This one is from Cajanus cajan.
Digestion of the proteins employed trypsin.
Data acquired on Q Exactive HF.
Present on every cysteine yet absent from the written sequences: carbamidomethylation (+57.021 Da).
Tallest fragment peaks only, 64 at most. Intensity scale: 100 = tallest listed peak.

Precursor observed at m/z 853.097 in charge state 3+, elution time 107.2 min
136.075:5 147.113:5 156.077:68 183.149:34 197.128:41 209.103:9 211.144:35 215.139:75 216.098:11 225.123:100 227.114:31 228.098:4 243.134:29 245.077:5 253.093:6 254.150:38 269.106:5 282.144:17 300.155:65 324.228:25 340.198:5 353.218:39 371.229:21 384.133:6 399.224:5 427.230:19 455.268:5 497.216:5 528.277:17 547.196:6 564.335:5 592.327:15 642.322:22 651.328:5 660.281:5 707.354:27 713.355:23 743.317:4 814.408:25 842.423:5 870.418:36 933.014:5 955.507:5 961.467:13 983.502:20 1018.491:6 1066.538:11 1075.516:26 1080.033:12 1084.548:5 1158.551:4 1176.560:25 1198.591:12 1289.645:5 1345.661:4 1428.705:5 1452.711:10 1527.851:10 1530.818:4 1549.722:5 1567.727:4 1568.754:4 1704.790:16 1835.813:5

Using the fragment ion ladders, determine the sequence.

With a charge of 3+, the precursor at m/z 853.097 amounts to 2556.269 Da as a neutral molecule.

The y ladder begins at 19.018 (water plus a proton) and is read from the C-terminus:
y1 156.077: +137.059 = H
y2 227.114: +71.037 = A
y3 340.198: +113.084 = L/I
y4 427.230: +87.032 = S
y5 528.277: +101.047 = T
y6 642.322: +114.045 = N
y7 713.355: +71.033 = A
y8 814.408: +101.053 = T
y9 961.467: +147.059 = F
y10 1018.491: +57.024 = G
y11 1075.516: +57.025 = G
y12 1176.560: +101.044 = T
y13 1289.645: +113.085 = L/I
y14 1452.711: +163.066 = Y
y15 1567.727: +115.016 = D
y16 1704.790: +137.063 = H
Step from the final y ion to the whole peptide (MH+): 852.49 = a gap of unknown composition

The b series is read from the N-terminus and starts from a proton (1.007):
b2 243.134: +242.127 = a gap consistent with E + L/I, or K + N
b3 300.155: +57.021 = G
b4 399.224: +99.069 = V

Joining the ladders at b 399.224 and y 1704.790: 454.27 = a gap of unknown composition

Result: {242.127}GV{454.27}HDYLTGGFTANTSLAH, incomplete where a mass is shown. L is written for L/I.

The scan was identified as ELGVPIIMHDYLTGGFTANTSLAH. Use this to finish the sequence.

242.127: EL, 242.127 by calculation
454.27: PIIM, 454.261 by calculation
Peptide mass: 2556.268 Da (calculated).

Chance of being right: 99%
Matched peaks: 136.08 imm. Y, 156.08 y1, 183.15 internal PI-CO, 197.13 internal VP, 209.10 y2-H2O, 211.14 internal PI, 215.14 a2, 216.10 internal NT, 225.12 b2-H2O, 227.11 y2, 243.13 b2, 253.09 internal HD, 254.15 internal GVP, 269.11 internal MH, 282.14 b3-H2O, 300.16 b3, 324.23 internal PII, 340.20 y3, 371.23 a4, 384.13 internal MHD, 399.22 b4, 427.23 y4, 455.27 internal PIIM, 497.22 internal IMHD, 528.28 y5, 547.20 internal MHDY, 592.33 internal PIIMH, 642.32 y6, 707.35 internal PIIMHD, 713.36 y7, 814.41 y8, 961.47 y9, 1018.49 y10, 1075.52 y11, 1080.03 y20++, 1158.55 y12-H2O, 1176.56 y12, 1289.65 y13, 1452.71 y14, 1549.72 y15-H2O, 1567.73 y15, 1704.79 y16